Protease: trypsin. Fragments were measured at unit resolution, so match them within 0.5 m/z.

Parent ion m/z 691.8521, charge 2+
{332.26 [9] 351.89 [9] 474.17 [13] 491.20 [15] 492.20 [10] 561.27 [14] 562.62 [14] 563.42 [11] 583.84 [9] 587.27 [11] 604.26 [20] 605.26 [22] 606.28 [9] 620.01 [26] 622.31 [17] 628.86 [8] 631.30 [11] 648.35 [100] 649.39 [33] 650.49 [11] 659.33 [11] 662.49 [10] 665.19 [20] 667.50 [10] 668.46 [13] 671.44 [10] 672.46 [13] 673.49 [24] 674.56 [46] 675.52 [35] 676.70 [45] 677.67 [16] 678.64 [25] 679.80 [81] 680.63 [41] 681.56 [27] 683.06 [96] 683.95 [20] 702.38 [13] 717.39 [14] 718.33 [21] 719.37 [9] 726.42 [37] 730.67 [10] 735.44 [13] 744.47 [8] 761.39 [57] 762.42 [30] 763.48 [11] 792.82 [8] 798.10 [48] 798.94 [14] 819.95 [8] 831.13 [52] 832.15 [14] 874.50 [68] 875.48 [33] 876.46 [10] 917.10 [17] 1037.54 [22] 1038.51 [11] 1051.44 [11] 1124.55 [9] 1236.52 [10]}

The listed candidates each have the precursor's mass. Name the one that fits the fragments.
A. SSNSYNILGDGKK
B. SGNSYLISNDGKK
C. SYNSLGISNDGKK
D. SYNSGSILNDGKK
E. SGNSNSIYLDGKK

B. Matched fragment ions of the b and y series: 6 for A, 13 for B, 8 for C, 7 for D and 8 for E.

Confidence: 0.99
What each peak is:
332.26  y3
491.20  b5-H2O
561.27  y5
604.26  b6-H2O
605.26  b6-NH3
606.28  b6-NH3 isotope
620.01  y11++
622.31  b6
631.30  y6-NH3
648.35  y6
649.39  y6 isotope
683.06  p-H2O++
717.39  b7-H2O
718.33  b7-NH3
719.37  b7-NH3 isotope
735.44  b7
761.39  y7
762.42  y7 isotope
874.50  y8
875.48  y8 isotope
1037.54  y9
1038.51  y9 isotope
1051.44  b10
1124.55  y10
1236.52  b12